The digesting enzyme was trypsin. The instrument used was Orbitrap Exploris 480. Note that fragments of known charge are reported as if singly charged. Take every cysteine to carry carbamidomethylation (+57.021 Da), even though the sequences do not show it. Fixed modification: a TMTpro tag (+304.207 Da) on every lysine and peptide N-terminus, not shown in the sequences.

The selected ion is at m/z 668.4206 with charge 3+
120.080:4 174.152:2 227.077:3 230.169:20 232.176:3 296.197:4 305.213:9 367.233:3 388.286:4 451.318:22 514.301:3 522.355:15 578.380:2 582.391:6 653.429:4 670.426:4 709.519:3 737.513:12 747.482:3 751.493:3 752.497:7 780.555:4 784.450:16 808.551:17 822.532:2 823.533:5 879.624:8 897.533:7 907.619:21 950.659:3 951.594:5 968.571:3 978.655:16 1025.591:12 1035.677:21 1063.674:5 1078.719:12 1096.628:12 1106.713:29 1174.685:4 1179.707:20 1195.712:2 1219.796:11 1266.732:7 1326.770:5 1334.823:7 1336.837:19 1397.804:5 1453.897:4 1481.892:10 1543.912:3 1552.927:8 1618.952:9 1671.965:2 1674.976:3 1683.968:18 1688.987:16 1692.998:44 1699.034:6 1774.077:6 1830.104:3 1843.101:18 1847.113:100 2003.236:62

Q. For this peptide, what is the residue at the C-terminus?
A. Lysine, symbol K.

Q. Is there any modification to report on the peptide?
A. No, nothing to report.

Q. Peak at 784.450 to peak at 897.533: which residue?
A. Between the peaks lies a gap of 113.083, matching leucine or isoleucine (L/I), for which the residue mass is 113.084.

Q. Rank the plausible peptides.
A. KAVAGALDFAK
How sure: 0.99

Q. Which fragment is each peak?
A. y1 451.318, y2 522.355, y4 784.450, y5 897.533, y6 968.571, y7 1025.591, y8 1096.628, y10 1266.732, b1 737.513, b2 808.551, b3 907.619, b4 978.655, b5 1035.677, b6 1106.713, b7 1219.796, b8 1334.823, b9 1481.892, b10 1552.927, a1 709.519, a2 780.555, a3 879.624, a4 950.659, a6 1078.719, a9 1453.897, precursor 2003.236, imm(F) 120.080, intact tag 305.213